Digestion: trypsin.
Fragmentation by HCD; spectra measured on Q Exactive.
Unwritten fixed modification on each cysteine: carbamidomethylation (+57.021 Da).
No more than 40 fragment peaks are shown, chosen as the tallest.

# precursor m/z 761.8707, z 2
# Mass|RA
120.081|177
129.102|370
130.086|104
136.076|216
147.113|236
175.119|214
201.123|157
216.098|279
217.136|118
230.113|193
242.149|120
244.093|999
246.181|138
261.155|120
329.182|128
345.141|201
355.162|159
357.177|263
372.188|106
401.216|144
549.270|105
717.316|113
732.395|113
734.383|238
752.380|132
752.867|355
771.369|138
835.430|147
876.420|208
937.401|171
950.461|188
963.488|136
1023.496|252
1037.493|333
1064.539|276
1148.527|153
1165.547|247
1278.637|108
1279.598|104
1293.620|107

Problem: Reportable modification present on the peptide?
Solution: The answer is no.

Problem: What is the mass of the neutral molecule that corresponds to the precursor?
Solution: First m/z − 1.00728, then × 2: 1521.727 Da.

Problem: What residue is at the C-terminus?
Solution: Lysine, written K.

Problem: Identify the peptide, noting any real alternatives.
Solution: QTAAQFAQQGMDVK
Estimated probability: 0.99

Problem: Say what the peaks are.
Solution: 147.113 y1, 246.181 y2, 549.270 y5, 876.420 y8, 1023.496 y9, 1293.620 y12, 230.113 b2, 372.188 b4, 129.102 y1-H2O, 130.086 y1-NH3, 355.162 b4-NH3, 752.867 parent-H2O++, 120.081 immonium F

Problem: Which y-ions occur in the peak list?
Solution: y1, y2, y5, y8, y9 and y12.

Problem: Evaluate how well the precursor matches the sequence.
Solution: From the calculated m/z, 761.8696, an error of +1.5 ppm follows.